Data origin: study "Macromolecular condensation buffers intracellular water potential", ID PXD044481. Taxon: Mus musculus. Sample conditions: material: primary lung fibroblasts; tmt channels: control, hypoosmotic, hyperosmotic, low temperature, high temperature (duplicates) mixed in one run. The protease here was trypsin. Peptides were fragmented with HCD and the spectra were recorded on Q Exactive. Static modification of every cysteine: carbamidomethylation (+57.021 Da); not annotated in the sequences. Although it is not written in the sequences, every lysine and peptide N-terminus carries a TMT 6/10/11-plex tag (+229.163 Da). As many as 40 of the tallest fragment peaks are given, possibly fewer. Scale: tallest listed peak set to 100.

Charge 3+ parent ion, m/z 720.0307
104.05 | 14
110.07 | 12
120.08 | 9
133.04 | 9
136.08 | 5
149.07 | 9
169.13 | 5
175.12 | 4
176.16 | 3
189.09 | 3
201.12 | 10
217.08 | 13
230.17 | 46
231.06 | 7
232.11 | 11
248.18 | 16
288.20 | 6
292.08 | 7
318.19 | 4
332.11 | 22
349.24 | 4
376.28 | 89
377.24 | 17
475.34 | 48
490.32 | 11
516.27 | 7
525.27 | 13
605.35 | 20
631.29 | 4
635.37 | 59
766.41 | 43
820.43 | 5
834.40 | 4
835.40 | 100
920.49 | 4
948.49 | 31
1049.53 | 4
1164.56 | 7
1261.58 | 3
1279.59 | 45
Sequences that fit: {"FLDDDLTDDIMCVK": "99%"}
Formula: C88[13C]8H154N18[15N]2O31S2; Monoisotopic mass: 2157.0739 Da; Mass error: -1.7 ppm; Cleavages seen: 12 of 13; Protein: Alpha-lactalbumin (LALBA, P00711); Residues: 99-112; Protein's organism: Bos taurus; Order not shown by the fragments: none
Fragment assignments: imm M = 104.05, imm F = 120.08, imm C(cam) = 133.04, internal TD-CO = 189.09, internal TD = 217.08, cleaved tag = 230.17, internal DD = 231.06, internal MC = 292.08, y(3)^2+ = 318.19, internal TDD = 332.11, a(1) = 349.24, y(1) = 376.28, b(1) = 377.24, y(2) = 475.34, b(2) = 490.32, b(3) = 605.35, y(3) = 635.37, y(4) = 766.41, b(5) = 835.40, a(6) = 920.49, b(6) = 948.49, b(7) = 1049.53, b(8) = 1164.56, b(9)-H2O = 1261.58, b(9) = 1279.59